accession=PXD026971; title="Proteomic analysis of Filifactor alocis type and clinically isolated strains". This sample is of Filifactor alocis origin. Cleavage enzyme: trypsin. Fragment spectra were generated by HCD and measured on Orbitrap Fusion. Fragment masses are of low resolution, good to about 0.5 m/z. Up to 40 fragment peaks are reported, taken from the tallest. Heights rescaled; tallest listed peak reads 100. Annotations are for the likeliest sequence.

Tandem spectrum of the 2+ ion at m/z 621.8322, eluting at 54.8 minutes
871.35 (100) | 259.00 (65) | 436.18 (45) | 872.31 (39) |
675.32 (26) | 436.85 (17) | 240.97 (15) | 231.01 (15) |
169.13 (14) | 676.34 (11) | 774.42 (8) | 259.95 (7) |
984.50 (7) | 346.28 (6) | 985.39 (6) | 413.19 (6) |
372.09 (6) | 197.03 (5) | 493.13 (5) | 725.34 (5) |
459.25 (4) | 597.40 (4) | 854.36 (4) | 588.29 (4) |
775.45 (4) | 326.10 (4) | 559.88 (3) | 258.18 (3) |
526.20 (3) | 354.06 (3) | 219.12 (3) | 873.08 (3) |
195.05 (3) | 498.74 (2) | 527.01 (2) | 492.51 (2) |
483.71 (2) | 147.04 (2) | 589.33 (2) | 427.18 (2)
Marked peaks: 147.04 (y1 +K), 346.28 (y3 +AQ), 459.25 (y4 +I), 588.29 (y5 +E), 675.32 (y6 +S), 774.42 (y7 +V), 871.35 (y8 +P), 436.18 (y8(2+)), 984.50 (y9 +I), 259.00 (b2 +EE), 372.09 (b3 +I), 258.18 (y2-NH3), 854.36 (y8-NH3), 240.97 (b2-H2O), 354.06 (b3-H2O), 231.01 (a2), 676.34 (y6+i), 775.45 (y7+i), 872.31 (y8+i)
Ranked matches:
- EEIPVSEIAQK (prob. 0.99)
Calculated monoisotopic mass: 1241.6503 Da
Precursor mass error: -0.4 ppm
Cleavages seen: 8 of 10
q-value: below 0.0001
Source protein: Proline--tRNA ligase (proS, D6GST7)
Species: Filifactor alocis
Precursor neutral mass: 1241.650 Da
Residues the ladder does not order: A9-Q10